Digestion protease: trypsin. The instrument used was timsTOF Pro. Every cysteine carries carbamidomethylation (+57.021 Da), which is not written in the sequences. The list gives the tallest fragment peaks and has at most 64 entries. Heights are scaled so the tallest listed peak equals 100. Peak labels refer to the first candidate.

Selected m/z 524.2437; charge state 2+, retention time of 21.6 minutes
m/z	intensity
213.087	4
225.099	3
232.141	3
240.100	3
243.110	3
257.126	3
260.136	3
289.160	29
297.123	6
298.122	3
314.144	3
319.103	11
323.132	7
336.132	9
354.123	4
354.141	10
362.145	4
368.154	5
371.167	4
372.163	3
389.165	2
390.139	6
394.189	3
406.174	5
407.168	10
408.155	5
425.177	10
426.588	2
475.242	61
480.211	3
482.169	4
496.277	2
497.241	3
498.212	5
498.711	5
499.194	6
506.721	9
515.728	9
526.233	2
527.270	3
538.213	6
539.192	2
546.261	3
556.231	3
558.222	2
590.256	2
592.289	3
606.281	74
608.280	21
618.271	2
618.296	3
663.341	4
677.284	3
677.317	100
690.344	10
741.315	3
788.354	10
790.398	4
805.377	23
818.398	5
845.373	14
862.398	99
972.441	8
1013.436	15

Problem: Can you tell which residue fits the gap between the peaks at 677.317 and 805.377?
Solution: Observed difference: 128.060. Matching residue: glutamine (Q). Residue mass: 128.059.

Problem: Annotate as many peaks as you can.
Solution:
  225.099 b3-H2O
  232.141 y2
  243.110 b3
  257.126 GQA internal
  289.160 y3
  314.144 QGQ internal
  354.141 b4-NH3
  371.167 b4
  389.165 AMW internal
  425.177 b5-NH3
  475.242 y4
  515.728 prec-NH3(2+)
  606.281 y5
  677.317 y6
  741.315 b7-H2O
  788.354 y7-NH3
  805.377 y7
  845.373 y8-NH3
  862.398 y8

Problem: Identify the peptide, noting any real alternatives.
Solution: GQGQAMWGGR
Estimated probability: 99%

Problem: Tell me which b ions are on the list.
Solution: b3 and b4.

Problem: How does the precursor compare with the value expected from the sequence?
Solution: +1.2 ppm, based on a calculated m/z of 524.2431.